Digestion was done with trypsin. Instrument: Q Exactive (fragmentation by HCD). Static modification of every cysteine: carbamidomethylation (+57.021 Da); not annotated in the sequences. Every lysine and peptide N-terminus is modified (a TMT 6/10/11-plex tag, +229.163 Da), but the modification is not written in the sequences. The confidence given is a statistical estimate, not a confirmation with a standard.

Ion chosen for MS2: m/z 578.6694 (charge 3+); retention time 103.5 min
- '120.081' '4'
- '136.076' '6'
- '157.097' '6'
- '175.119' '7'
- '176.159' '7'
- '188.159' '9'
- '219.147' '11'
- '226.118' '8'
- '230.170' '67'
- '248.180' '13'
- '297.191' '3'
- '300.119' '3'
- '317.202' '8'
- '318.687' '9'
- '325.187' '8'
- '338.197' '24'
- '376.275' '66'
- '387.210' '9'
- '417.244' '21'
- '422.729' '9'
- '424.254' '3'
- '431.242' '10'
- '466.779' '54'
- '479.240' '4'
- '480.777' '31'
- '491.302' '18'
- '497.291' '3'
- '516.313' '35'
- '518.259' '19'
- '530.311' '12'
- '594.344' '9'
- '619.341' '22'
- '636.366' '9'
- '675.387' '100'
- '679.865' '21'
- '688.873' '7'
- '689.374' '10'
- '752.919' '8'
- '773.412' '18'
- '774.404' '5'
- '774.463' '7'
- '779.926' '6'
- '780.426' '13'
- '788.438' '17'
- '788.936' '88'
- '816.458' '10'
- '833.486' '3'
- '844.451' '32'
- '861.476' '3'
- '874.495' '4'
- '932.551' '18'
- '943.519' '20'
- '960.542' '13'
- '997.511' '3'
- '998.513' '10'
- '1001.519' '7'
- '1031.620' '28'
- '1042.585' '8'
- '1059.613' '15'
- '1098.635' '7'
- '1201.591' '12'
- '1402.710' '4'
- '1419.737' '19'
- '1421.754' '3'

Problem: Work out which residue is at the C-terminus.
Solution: Lysine, i.e. K.

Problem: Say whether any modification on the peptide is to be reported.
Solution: No.

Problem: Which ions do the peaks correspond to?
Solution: 376.275 y1; 491.302 y2; 675.387 y4; 338.197 y4^2+; 774.463 y5; 1098.635 y9; 317.202 b1; 636.366 b3; 318.687 b3^2+; 861.476 b6; 431.242 b6^2+; 960.542 b7; 480.777 b7^2+; 1059.613 b8; 530.311 b8^2+; 679.865 b11^2+; 619.341 b3-17; 773.412 b5-17; 387.210 b5-17^2+; 844.451 b6-17; 422.729 b6-17^2+; 943.519 b7-17; 1042.585 b8-17; 833.486 a6; 932.551 a7; 1031.620 a8; 226.118 int(PGA); 300.119 int(PSD); 325.187 int(PGAV); 424.254 int(PGAVV); 136.076 Imm-Y; 230.170 tag ion

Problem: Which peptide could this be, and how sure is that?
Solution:
  SYRPGAVVPSDK (confident, 99%)

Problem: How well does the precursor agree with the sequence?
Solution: Theory gives m/z 578.6699; the error is then -0.8 ppm.

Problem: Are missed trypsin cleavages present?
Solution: Zero.

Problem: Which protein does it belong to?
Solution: Mucin-5AC (MUC5AC, P98088), residues 1243 to 1254.

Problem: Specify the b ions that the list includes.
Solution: b1, b3, b6, b7, b8 and b11.